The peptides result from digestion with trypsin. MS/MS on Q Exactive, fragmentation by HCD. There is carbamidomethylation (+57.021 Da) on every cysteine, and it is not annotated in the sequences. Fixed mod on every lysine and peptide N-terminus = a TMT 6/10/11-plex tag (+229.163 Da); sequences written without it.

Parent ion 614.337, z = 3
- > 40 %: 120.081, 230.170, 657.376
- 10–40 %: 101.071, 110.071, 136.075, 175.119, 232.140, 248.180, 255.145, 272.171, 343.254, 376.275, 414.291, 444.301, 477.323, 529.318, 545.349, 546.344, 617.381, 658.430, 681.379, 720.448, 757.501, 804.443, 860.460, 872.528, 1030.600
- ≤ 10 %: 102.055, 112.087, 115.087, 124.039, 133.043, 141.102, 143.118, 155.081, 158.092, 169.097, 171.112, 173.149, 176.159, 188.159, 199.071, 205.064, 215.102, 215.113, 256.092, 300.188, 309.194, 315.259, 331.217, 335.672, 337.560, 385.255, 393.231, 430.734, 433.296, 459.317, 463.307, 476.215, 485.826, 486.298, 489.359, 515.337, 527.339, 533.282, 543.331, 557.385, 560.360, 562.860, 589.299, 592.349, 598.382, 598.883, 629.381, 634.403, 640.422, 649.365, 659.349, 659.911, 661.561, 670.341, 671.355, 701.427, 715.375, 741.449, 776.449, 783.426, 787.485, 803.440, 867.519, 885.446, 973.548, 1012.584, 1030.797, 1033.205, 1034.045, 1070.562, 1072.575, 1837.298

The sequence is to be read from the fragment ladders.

The neutral mass calculated from the precursor m/z 614.337 and charge 3+ is 1839.989 Da.

The y-ion series, read from the C-terminus, with a start of 19.018 (water plus a proton):
y1 175.119: +156.101 = R
y2 272.171: +97.052 = P
y3 385.255: +113.084 = L/I
y4 486.298: +101.043 = T
y5 649.365: +163.067 = Y
The whole peptide (MH+) lies 1191.63 above the last y ion, matching an unread stretch

b ladder from the N-terminus, baseline proton = 1.007:
b1 343.254: +342.247 = L/I with the terminal +229.16
b2 414.291: +71.037 = A
b3 529.318: +115.027 = D
b4 657.376: +128.058 = Q
b5 804.443: +147.067 = F

Joining the ladders at b 804.443 and y 649.365: 388.20 = an unread stretch

From these steps alone: LADQF(388.20 Da)YTLPR. L = Leu or Ile.

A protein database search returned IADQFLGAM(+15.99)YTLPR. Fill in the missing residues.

388.20 Da is LGAM(+15.99), whose residues add up to 388.178.
Calculated mass 1839.976 Da; observed 1839.989 Da.

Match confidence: fairly confident, 90%
Peaks accounted for: 101.071 Q immonium | 112.087 R-NH3 immonium | 120.081 F immonium | 136.075 Y immonium | 158.092 y1-NH3 | 175.119 y1 | 230.170 tag ion | 255.145 y2-NH3 | 272.171 y2 | 315.259 a1 | 343.254 b1 | 385.255 y3 | 414.291 b2 | 486.298 y4 | 529.318 b3 | 629.381 a4 | 649.365 y5 | 657.376 b4 | 776.449 a5 | 803.440 y7-CH4SO | 804.443 b5 | 860.460 y8-CH4SO | 973.548 y9-CH4SO